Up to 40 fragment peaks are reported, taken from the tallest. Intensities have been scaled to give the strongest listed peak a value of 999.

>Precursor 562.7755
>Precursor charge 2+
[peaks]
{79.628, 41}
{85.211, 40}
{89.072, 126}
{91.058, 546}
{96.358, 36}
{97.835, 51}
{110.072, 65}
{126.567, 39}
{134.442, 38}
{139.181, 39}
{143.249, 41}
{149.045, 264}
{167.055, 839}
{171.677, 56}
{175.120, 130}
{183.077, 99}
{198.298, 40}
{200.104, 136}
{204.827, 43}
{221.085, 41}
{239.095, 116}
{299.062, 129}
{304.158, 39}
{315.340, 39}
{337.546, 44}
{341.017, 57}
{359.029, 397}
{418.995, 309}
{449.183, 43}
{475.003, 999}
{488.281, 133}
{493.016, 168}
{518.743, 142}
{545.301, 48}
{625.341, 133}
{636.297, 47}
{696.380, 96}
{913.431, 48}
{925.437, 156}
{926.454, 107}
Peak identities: [(175.120, "y1"), (304.158, "y2"), (488.281, "y4"), (625.341, "y5"), (696.380, "y6"), (925.437, "y8"), (200.104, "b2"), (518.743, "y9-17(2+)"), (183.077, "b2-17"), (110.072, "immonium H")]
Candidate peptides: {"AQNDAHALER": 0.99}
Error: -0.5 ppm; Bonds covered: 6 of 9

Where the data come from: Origin (species): Pseudomonas aeruginosa BWHPSA046. enzyme=trypsin. Acquisition was done on Q Exactive Plus. The peak lists were processed by MaxQuant, which moves fragments of known charge to their 1+ m/z.